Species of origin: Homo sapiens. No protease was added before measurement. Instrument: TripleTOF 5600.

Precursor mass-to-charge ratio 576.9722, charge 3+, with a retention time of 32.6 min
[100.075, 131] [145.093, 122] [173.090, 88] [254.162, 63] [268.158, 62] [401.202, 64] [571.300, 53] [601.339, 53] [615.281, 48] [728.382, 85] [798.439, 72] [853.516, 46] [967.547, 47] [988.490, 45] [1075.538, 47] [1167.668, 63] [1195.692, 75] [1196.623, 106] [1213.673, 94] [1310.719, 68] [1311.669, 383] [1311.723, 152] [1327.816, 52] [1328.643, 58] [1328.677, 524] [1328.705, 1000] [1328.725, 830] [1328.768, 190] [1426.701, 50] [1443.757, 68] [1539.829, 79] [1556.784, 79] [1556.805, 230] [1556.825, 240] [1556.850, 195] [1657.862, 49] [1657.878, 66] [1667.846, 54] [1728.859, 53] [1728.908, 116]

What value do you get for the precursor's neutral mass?
Result 1727.895 Da; calc: (m/z − 1.00728) × 3.

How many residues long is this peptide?
Its length is 15 residues.

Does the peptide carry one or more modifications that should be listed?
No modification to report.

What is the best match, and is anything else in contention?
ATLDPRSFLLRNPND, confident

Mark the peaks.
1328.705 [y11]; 1311.669 [y11-NH3]; 1556.825 [y13]; 145.093 [a2]; 1728.908 [p]; 1213.673 [y10-H2O]; 173.090 [b2]; 728.382 [y6]; 1539.829 [y13-NH3]; 798.439 [b14²⁺]; 1443.757 [y12]; 1310.719 [y11-H2O]; 401.202 [b4]; 254.162 [PR internal]; 268.158 [b3-H2O]; 601.339 [PRSFL internal]; 571.300 [p-NH3³⁺]; 1426.701 [y12-NH3]; 1657.862 [y14]; 615.281 [y5]; 1075.538 [y9]; 988.490 [y8]

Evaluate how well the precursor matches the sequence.
Expected m/z 576.9724; deviation -0.4 ppm.

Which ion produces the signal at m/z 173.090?
m/z 173.090 = b2; the first 2 residues (AT), charge 1+.

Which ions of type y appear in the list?
y5, y6, y8, y9, y11, y12, y13 and y14.

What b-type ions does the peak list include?
b2, b4 and b14.